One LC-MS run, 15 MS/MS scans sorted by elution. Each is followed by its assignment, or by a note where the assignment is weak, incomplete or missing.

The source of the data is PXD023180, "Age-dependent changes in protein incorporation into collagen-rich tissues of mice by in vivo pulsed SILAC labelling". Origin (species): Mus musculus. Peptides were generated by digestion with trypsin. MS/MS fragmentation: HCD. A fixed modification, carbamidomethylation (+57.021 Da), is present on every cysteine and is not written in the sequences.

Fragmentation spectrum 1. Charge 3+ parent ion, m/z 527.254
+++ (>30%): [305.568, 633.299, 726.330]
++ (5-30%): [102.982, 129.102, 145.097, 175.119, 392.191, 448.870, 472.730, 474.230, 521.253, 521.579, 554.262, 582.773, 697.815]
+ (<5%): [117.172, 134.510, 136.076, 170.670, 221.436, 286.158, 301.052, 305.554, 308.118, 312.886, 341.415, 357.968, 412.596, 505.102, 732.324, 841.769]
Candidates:
1) KGETGYGSP[Oxidation]GRP[Oxidation]GER (confidence 0.70)
Marked peaks: 175.119 (y1); 474.230 (y4); 472.730 (y9^2); 554.262 (y10^2); 582.773 (y11^2); 633.299 (y12^2); 697.815 (y13^2); 726.330 (y14^2); 392.191 (y7-NH3^2); 521.253 (parent-H2O^3); 521.579 (parent-NH3^3); 136.076 (immonium Y)

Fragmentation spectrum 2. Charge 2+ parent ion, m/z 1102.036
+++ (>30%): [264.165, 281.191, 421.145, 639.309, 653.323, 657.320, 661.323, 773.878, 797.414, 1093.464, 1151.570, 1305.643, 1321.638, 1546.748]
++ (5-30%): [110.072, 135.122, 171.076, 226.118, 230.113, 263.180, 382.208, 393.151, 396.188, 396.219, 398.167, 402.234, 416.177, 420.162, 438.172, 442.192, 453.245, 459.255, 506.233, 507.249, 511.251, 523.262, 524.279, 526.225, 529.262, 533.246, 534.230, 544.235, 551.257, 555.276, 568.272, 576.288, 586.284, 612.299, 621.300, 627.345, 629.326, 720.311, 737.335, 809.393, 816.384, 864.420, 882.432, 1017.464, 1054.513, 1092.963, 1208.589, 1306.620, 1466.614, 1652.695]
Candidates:
1) GETGALGAPGAP[Oxidation]GPP[Oxidation]GSP[Oxidation]GPAGPTGK (confidence 0.40)
Marked peaks: 402.234 (y4); 459.255 (y5); 627.345 (y7); 797.414 (y9); 1054.513 (y12); 1151.570 (y13); 576.288 (y13^2); 1208.589 (y14); 1321.638 (y15); 661.323 (y15^2); 1546.748 (y18); 773.878 (y18^2); 809.393 (y19^2); 416.177 (b5); 529.262 (b6); 586.284 (b7); 657.320 (b8); 882.432 (b11); 398.167 (b5-H2O); 511.251 (b6-H2O); 568.272 (b7-H2O); 639.309 (b8-H2O); 864.420 (b11-H2O); 629.326 (a8); 171.076 (int(P[Oxidation]G)); 226.118 (int(GAP)); 230.113 (int(TGA)); 396.188 (int(PGAP[Oxidation]G))

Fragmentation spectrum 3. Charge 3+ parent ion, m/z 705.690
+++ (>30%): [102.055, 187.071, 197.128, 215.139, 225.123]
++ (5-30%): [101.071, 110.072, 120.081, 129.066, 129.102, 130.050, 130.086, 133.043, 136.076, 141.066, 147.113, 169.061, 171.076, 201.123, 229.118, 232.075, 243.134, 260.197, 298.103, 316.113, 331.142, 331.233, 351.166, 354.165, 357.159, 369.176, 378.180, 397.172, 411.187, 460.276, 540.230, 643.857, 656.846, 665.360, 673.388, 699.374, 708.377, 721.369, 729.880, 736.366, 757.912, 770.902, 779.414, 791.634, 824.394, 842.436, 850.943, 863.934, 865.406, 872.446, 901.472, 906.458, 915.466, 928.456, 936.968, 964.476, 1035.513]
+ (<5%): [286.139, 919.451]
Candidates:
1) ELEGEVENEQKR[Deamidated]NVEAIK (confidence 0.50)
2) ELEGEVEN[Deamidated]EQKRNVEAIK (confidence 0.20)
3) ELEGEVENEQKRN[Deamidated]VEAIK (confidence 0.05)
4) ELEGEVENEQ[Deamidated]KRNVEAIK (confidence 0.05)
Marked peaks (top candidate): 147.113 (y1); 260.197 (y2); 331.233 (y3); 460.276 (y4); 673.388 (y6); 665.360 (y11^2); 729.880 (y12^2); 779.414 (y13^2); 872.446 (y15^2); 936.968 (y16^2); 243.134 (b2); 129.102 (y1-H2O); 130.086 (y1-NH3); 656.846 (y11-NH3^2); 721.369 (y12-NH3^2); 770.902 (y13-NH3^2); 863.934 (y15-NH3^2); 928.456 (y16-NH3^2); 225.123 (b2-H2O); 354.165 (b3-H2O); 411.187 (b4-H2O); 540.230 (b5-H2O); 102.055 (a1); 215.139 (a2); 169.061 (int(EG-H2O)); 187.071 (int(EG)); 201.123 (int(EV-CO)); 229.118 (int(EV)); 286.139 (int(GEV)); 298.103 (int(EGE-H2O)); 316.113 (int(EGE)); 101.071 (immonium Q)

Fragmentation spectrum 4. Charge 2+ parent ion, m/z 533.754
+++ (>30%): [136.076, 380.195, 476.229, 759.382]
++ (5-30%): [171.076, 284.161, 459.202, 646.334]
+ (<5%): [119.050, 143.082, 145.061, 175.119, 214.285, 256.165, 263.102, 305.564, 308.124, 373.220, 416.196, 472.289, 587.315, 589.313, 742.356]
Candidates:
1) SGYP[Oxidation]GLP[Oxidation]GMR (confidence 0.70)
2) SGYP[Oxidation]GLPGM[Oxidation]R (confidence 0.05)
Marked peaks (top candidate): 175.119 (y1); 476.229 (y4); 589.313 (y5); 646.334 (y6); 759.382 (y7); 380.195 (y7^2); 145.061 (b2); 308.124 (b3); 459.202 (y4-NH3); 742.356 (y7-NH3); 143.082 (int(P[Oxidation]G-CO)); 171.076 (int(P[Oxidation]G)); 284.161 (int(P[Oxidation]GL)); 136.076 (immonium Y)

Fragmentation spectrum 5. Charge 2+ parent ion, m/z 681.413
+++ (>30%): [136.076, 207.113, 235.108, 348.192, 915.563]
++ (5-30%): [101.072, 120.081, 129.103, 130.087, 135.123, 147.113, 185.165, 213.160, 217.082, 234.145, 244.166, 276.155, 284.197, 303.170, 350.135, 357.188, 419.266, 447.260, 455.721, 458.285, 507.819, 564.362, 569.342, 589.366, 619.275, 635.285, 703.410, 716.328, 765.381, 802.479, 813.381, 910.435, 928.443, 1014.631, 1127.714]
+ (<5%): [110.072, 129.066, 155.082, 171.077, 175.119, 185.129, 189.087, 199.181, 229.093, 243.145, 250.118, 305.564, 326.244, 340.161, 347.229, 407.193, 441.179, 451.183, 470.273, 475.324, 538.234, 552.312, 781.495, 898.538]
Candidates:
1) YALVLVNNKISK (confidence 0.99)
Formula: C63H108N16O17
Share of listed intensity explained: 71%
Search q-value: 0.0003
Residues the ladder does not order: Y1-A2
Marked peaks: 147.113 (y1); 234.145 (y2); 347.229 (y3); 475.324 (y4); 589.366 (y5); 703.410 (y6); 802.479 (y7); 915.563 (y8); 458.285 (y8^2); 1014.631 (y9); 507.819 (y9^2); 1127.714 (y10); 564.362 (y10^2); 235.108 (b2); 348.192 (b3); 447.260 (b4); 129.103 (y1-H2O); 130.087 (y1-NH3); 898.538 (y8-NH3); 207.113 (a2); 419.266 (a4); 185.129 (int(AL)); 185.165 (int(LV-CO)); 213.160 (int(LV)); 229.093 (int(NN)); 243.145 (int(NK)); 284.197 (int(ALV)); 326.244 (int(LVL)); 357.188 (int(NNK)); 470.273 (int(NNKI)); 136.076 (immonium Y)

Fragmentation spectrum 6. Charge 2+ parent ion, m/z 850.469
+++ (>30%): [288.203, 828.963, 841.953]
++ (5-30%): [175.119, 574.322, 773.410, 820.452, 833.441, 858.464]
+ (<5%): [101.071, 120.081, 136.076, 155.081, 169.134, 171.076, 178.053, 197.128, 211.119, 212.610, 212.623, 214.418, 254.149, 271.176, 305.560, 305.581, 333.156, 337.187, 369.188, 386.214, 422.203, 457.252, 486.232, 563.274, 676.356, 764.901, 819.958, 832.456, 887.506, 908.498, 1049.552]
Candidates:
1) AREEGIRLFAVAPNR with an M+1 precursor (confidence 0.85)
Formula: C74H123N25O21
Share of listed intensity explained: 12%
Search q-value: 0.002
Residues the ladder does not order: A1-E4, G5-R7, L8-V11, P13-N14
Marked peaks: 175.119 (y1); 386.214 (y3); 457.252 (y4); 887.506 (y8); 486.232 (b4); 369.188 (y3-NH3); 211.119 (b2-NH3); 908.498 (b8-NH3); 120.081 (immonium F)

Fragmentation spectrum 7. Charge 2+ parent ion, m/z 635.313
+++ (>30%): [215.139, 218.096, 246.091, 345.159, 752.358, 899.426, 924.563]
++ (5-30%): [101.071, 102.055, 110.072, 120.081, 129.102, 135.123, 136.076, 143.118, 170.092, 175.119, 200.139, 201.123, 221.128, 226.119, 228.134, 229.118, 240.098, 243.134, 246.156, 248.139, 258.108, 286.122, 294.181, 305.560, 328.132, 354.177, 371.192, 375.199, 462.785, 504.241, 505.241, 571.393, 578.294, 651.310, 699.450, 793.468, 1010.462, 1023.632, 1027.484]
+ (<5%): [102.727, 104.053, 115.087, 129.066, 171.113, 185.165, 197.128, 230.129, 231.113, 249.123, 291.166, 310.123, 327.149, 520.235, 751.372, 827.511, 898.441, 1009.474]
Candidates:
1) LEQFTFQ[Deamidated]EAR (confidence 0.90)
Formula: C57H84N14O19
Share of listed intensity explained: 37%
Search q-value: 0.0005
Residues the ladder does not order: L1-E2
Marked peaks: 175.119 (y1); 246.156 (y2); 375.199 (y3); 504.241 (y4); 651.310 (y5); 752.358 (y6); 899.426 (y7); 1027.484 (y8); 243.134 (b2); 371.192 (b3); 1009.474 (y8-H2O); 1010.462 (y8-NH3); 505.241 (y8-H2O^2); 215.139 (a2); 101.071 (immonium Q); 102.055 (immonium E); 120.081 (immonium F)

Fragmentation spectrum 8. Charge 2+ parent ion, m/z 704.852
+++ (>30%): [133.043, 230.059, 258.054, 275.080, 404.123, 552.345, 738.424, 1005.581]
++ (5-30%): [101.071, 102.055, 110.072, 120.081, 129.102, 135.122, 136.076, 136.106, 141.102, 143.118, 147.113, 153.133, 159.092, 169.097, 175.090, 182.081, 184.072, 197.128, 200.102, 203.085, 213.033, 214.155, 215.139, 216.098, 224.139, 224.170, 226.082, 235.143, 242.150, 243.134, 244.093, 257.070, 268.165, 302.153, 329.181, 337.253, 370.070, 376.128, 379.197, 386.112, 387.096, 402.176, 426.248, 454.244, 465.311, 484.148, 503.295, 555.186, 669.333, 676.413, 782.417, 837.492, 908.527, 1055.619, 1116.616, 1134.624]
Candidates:
1) CNEPAVWSQLAK[Label:13C(6)] (confidence 0.99)
Formula: C55[13C]6H95N17O19S
Share of listed intensity explained: 75%
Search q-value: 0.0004
Residues the ladder does not order: C1-N2
Marked peaks: 153.133 (y1); 224.170 (y2); 337.253 (y3); 465.311 (y4); 552.345 (y5); 738.424 (y6); 837.492 (y7); 908.527 (y8); 1005.581 (y9); 503.295 (y9^2); 1134.624 (y10); 275.080 (b2); 404.123 (b3); 135.122 (y1-H2O); 136.106 (y1-NH3); 1116.616 (y10-H2O); 257.070 (b2-H2O); 258.054 (b2-NH3); 386.112 (b3-H2O); 387.096 (b3-NH3); 484.148 (b4-NH3); 555.186 (b5-NH3); 133.043 (a1); 376.128 (a3); 141.102 (int(PA-CO)); 169.097 (int(PA)); 214.155 (int(QL-CO)); 216.098 (int(SQ)); 226.082 (int(NE-H2O)); 242.150 (int(QL)); 244.093 (int(NE)); 268.165 (int(PAV)); 329.181 (int(SQL)); 402.176 (int(WSQ)); 454.244 (int(PAVW)); 669.333 (int(PAVWSQ)); 101.071 (immonium Q); 102.055 (immonium E); 159.092 (immonium W)

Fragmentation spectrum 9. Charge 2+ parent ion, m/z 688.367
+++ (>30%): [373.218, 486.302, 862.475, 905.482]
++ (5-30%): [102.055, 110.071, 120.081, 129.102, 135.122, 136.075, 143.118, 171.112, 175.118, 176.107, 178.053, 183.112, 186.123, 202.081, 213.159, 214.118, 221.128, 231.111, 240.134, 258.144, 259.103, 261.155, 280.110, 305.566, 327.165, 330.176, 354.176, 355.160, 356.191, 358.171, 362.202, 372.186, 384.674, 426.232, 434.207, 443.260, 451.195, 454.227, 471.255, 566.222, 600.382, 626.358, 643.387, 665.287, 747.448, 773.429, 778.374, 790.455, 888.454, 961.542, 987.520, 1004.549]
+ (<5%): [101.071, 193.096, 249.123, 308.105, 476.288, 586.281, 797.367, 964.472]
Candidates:
1) LGSNVDFR[Deamidated]IPTR (confidence 0.90)
Formula: C60H98N18O19
Share of listed intensity explained: 61%
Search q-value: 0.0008
Residues the ladder does not order: L1-G2, P10-T11
Marked peaks: 175.118 (y1); 373.218 (y3); 486.302 (y4); 643.387 (y5); 790.455 (y6); 905.482 (y7); 1004.549 (y8); 171.112 (b2); 258.144 (b3); 372.186 (b4); 471.255 (b5); 586.281 (b6); 356.191 (y3-NH3); 626.358 (y5-NH3); 773.429 (y6-NH3); 888.454 (y7-NH3); 987.520 (y8-NH3); 240.134 (b3-H2O); 354.176 (b4-H2O); 355.160 (b4-NH3); 454.227 (b5-NH3); 143.118 (a2); 443.260 (a5); 186.123 (int(NV-CO)); 202.081 (int(SN)); 214.118 (int(NV)); 259.103 (int(GSN)); 358.171 (int(GSNV)); 120.081 (immonium F)

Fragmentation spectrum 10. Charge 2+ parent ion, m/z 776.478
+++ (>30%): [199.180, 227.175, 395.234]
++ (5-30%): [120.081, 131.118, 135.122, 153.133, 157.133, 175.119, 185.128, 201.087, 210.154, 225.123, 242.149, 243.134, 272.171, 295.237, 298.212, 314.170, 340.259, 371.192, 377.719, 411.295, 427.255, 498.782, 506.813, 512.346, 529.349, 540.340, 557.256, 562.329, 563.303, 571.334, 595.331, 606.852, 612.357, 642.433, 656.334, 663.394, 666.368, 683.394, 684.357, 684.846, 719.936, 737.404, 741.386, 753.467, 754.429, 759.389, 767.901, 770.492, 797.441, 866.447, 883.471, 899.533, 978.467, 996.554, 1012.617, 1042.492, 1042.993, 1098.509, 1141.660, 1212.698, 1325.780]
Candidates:
1) ILLAELEQLK[Label:13C(6)]GQGK[Label:13C(6)] (confidence 0.99)
Formula: C57[13C]12H122N18O21
Share of listed intensity explained: 72%
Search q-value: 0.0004
Residues the ladder does not order: G11-Q12
Marked peaks: 153.133 (y1); 210.154 (y2); 395.234 (y4); 529.349 (y5); 642.433 (y6); 770.492 (y7); 899.533 (y8); 1012.617 (y9); 506.813 (y9^2); 1141.660 (y10); 571.334 (y10^2); 1212.698 (y11); 606.852 (y11^2); 1325.780 (y12); 663.394 (y12^2); 719.936 (y13^2); 227.175 (b2); 340.259 (b3); 411.295 (b4); 540.340 (b5); 135.122 (y1-H2O); 753.467 (y7-NH3); 562.329 (y10-H2O^2); 199.180 (a2); 512.346 (a5); 157.133 (int(LA-CO)); 185.128 (int(LA)); 201.087 (int(AE)); 225.123 (int(EL-H2O)); 242.149 (int(QL)); 243.134 (int(EL)); 298.212 (int(LLA)); 314.170 (int(LAE)); 371.192 (int(LEQ)); 427.255 (int(LLAE))

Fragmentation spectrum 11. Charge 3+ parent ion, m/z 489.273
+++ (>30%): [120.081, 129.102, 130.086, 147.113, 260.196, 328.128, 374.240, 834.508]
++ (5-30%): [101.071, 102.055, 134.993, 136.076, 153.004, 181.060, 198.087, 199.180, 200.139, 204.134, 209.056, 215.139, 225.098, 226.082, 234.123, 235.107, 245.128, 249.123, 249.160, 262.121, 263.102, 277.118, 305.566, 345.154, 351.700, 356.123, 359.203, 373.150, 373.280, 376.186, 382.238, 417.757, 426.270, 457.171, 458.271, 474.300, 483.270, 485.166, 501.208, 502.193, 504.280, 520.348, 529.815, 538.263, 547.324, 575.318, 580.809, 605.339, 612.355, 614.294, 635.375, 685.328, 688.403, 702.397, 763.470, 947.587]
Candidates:
1) QNFEIAKDFIIK (confidence 0.99)
Formula: C69H108N16O19
Share of listed intensity explained: 67%
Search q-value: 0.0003
Residues the ladder does not order: Q1-N2, F3-E4
Marked peaks: 147.113 (y1); 260.196 (y2); 373.280 (y3); 520.348 (y4); 635.375 (y5); 763.470 (y6); 382.238 (y6^2); 834.508 (y7); 417.757 (y7^2); 947.587 (y8); 474.300 (y8^2); 612.355 (y10^2); 129.102 (y1-H2O); 130.086 (y1-NH3); 529.815 (y9-H2O^2); 225.098 (b2-H2O); 226.082 (b2-NH3); 373.150 (b3-NH3); 501.208 (b4-H2O); 502.193 (b4-NH3); 614.294 (b5-H2O); 685.328 (b6-H2O); 538.263 (b9-H2O^2); 101.071 (a1); 483.270 (parent-H2O^3); 200.139 (int(AK)); 234.123 (int(NF-CO)); 235.107 (int(DF-CO)); 249.123 (int(FE-CO)); 262.121 (int(NF)); 263.102 (int(DF)); 277.118 (int(FE)); 376.186 (int(DFI)); 504.280 (int(KDFI)); 102.055 (immonium E); 120.081 (immonium F)

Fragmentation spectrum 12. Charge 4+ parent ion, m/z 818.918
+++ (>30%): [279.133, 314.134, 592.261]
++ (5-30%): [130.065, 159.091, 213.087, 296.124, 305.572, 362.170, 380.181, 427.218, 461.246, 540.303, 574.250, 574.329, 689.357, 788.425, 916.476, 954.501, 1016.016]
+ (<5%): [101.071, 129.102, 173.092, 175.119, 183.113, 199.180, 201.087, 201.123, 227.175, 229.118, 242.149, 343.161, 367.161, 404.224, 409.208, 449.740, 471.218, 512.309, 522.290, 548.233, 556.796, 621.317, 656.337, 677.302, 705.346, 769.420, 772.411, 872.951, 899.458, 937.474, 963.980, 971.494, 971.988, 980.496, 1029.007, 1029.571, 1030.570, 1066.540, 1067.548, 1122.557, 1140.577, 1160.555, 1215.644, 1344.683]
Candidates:
1) LDNQGKINAWTAQSNSAKEWLQVDLGTQR with an M+1 precursor (confidence 0.99)
Formula: C141H223N43O47
Share of listed intensity explained: 30%
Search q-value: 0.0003
Residues the ladder does not order: L1-D2, G5-K6, N8-A9, Q13-S14, N15-S16, A17-K18, T27-Q28
Marked peaks: 175.119 (y1); 404.224 (y3); 461.246 (y4); 574.329 (y5); 689.357 (y6); 788.425 (y7); 916.476 (y8); 1029.571 (y9); 1215.644 (y10); 1344.683 (y11); 772.411 (y13^2); 872.951 (y15^2); 980.496 (y17^2); 1016.016 (y18^2); 1066.540 (y19^2); 229.118 (b2); 343.161 (b3); 471.218 (b4); 656.337 (b6); 769.420 (b7); 954.501 (b9); 1140.577 (b10); 621.317 (b11^2); 1029.007 (b19^2); 899.458 (y8-NH3); 449.740 (y8-H2O^2); 971.494 (y17-H2O^2); 971.988 (y17-NH3^2); 937.474 (b9-NH3); 201.123 (a2); 101.071 (immonium Q); 159.091 (immonium W); 1030.570 (y9 iso1)

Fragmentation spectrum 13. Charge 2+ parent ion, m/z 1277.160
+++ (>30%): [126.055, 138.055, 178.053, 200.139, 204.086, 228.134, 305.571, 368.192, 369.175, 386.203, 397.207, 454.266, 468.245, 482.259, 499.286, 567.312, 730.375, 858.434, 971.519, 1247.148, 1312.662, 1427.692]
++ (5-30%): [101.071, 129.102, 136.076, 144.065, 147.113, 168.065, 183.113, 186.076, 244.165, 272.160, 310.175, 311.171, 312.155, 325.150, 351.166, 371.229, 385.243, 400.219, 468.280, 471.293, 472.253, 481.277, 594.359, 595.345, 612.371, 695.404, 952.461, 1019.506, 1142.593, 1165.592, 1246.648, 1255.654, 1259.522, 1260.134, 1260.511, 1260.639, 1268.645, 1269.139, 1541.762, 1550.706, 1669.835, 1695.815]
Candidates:
1) QVTGIITQ[Deamidated]GARDFGHIQYVASYK (confidence 0.60)
2) QVTGIITQGARDFGHIQYVASYK with an M+1 precursor (confidence 0.30)
Marked peaks (top candidate): 147.113 (y1); 310.175 (y2); 397.207 (y3); 468.245 (y4); 567.312 (y5); 730.375 (y6); 858.434 (y7); 971.519 (y8); 1165.592 (y10); 1312.662 (y11); 1427.692 (y12); 228.134 (b2); 386.203 (b4); 499.286 (b5); 612.371 (b6); 129.102 (y1-H2O); 1019.506 (y18-NH3^2); 311.171 (b3-H2O); 312.155 (b3-NH3); 368.192 (b4-H2O); 369.175 (b4-NH3); 481.277 (b5-H2O); 482.259 (b5-NH3); 594.359 (b6-H2O); 595.345 (b6-NH3); 695.404 (b7-H2O); 101.071 (a1); 200.139 (a2); 471.293 (a5); 1268.645 (parent-NH3^2); 272.160 (int(TGI)); 371.229 (int(VTGI)); 385.243 (int(TGII)); 136.076 (immonium Y); 1269.139 (parent-NH3^2 iso1)

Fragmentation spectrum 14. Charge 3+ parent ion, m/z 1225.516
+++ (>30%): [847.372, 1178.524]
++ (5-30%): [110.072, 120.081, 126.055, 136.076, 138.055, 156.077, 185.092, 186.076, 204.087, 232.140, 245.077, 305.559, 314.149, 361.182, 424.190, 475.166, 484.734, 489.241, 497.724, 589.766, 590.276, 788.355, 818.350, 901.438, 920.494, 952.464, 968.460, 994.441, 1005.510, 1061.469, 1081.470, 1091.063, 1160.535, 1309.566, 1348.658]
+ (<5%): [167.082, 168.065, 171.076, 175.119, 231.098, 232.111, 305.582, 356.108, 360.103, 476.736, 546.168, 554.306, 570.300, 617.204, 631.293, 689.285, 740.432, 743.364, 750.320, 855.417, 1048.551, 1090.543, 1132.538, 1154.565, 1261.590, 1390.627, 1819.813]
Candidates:
1) SAGSDRDVLCVTEEDLAGEDEDMPSFPCTQEGR with an M+2 precursor (confidence 0.99)
Formula: C147H230N42O62S3
Share of listed intensity explained: 58%
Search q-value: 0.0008
Residues the ladder does not order: S1-D7, E14-D22, C28-T29
Marked peaks: 175.119 (y1); 232.140 (y2); 361.182 (y3); 489.241 (y4); 750.320 (y6); 847.372 (y7); 424.190 (y7^2); 994.441 (y8); 497.724 (y8^2); 1081.470 (y9); 1178.524 (y10); 589.766 (y10^2); 1309.566 (y11); 689.285 (b7); 788.355 (b8); 901.438 (b9); 1061.469 (b10); 1160.535 (b11); 1261.590 (b12); 631.293 (b12^2); 1390.627 (b13); 1132.538 (a11); 167.082 (int(PS-H2O)); 185.092 (int(PS)); 231.098 (int(TE)); 245.077 (int(ED)); 360.103 (int(DED)); 475.166 (int(TEED)); 120.081 (immonium F)

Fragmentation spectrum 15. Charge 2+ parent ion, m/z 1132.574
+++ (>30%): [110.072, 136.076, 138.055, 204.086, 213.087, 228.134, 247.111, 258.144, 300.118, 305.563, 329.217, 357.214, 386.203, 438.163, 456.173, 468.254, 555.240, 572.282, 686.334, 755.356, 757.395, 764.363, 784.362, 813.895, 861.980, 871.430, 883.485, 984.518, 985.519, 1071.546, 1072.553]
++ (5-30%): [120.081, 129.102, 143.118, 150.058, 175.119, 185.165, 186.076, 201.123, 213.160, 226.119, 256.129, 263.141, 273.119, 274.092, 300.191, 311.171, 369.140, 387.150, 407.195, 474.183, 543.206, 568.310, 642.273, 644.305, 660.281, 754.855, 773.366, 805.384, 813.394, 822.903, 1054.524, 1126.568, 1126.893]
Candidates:
1) TGPMKEINLSPDSSSVIVSGLM with an M+2 precursor (confidence 0.90)
Formula: C96H164N24O34S2
Share of listed intensity explained: 38%
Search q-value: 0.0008
Residues the ladder does not order: T1-P3, M4-E6, P11-V18, S19-G20
Marked peaks: 150.058 (y1); 263.141 (y2); 407.195 (y4); 256.129 (b3); 644.305 (b6); 757.395 (b7); 871.430 (b8); 984.518 (b9); 1071.546 (b10); 1054.524 (b10-NH3); 764.363 (b15-NH3^2); 813.394 (b16-H2O^2); 813.895 (b16-NH3^2); 228.134 (a3); 258.144 (int(SGL)); 300.118 (int(SPD)); 300.191 (int(SVI)); 357.214 (int(IVSG)); 387.150 (int(SPDS)); 474.183 (int(PDSSS)); 985.519 (b9 iso1); 1072.553 (b10 iso1)